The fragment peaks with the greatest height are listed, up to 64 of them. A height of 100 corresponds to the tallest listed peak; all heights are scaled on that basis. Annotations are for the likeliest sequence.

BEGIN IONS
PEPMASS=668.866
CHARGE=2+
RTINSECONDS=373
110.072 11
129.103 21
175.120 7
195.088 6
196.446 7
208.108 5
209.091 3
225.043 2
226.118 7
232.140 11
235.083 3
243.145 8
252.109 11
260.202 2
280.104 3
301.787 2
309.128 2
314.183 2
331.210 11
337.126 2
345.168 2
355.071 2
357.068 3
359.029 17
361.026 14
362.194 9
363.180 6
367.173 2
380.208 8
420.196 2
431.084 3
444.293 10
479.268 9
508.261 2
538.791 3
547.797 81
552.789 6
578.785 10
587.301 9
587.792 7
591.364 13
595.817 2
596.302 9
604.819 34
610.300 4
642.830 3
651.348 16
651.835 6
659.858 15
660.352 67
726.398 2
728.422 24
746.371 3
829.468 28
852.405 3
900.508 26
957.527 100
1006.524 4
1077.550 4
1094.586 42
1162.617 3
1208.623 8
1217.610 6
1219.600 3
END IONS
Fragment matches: 175.120 y1, 232.140 y2, 331.210 y3, 444.293 y4, 591.364 y5, 728.422 y6, 829.468 y7, 900.508 y8, 957.527 y9, 479.268 y9 2+, 1094.586 y10, 547.797 y10 2+, 1208.623 y11, 604.819 y11 2+, 243.145 b2, 380.208 b3, 508.261 b5, 746.371 b7, 1006.524 b9, 1162.617 b11, 314.183 y3-NH3, 538.791 y10-H2O 2+, 595.817 y11-H2O 2+, 596.302 y11-NH3 2+, 226.118 b2-NH3, 362.194 b3-H2O, 363.180 b3-NH3, 420.196 b4-NH3, 659.858 p-H2O 2+, 660.352 p-NH3 2+, 195.088 int HG, 252.109 int NH, 367.173 int HGAT, 110.072 immonium H
Proposed sequence: KNHGATHFIVGR
Certainty: secure
PTMs: none
Calculated monoisotopic mass: 1335.7160 Da
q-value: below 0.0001
Protein: Sulfate adenylyltransferase (MET3, A0A8S8ZFK8)
Order taken from the database: none

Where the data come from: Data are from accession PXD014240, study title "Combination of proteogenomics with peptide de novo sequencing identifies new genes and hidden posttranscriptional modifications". The sample material stems from Sordaria macrospora. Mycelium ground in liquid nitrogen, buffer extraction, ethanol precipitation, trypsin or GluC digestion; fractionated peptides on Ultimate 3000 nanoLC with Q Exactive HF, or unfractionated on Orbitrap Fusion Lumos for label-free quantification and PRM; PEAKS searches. Sample details: strain: R19027 (wild type); genotype: wild type; genome: PRJNA391581; material: mycelium; time: 7 days; medium: BMM liquid medium; method: trypsin digestion, pH 8. Proteins were proteolysed with trypsin.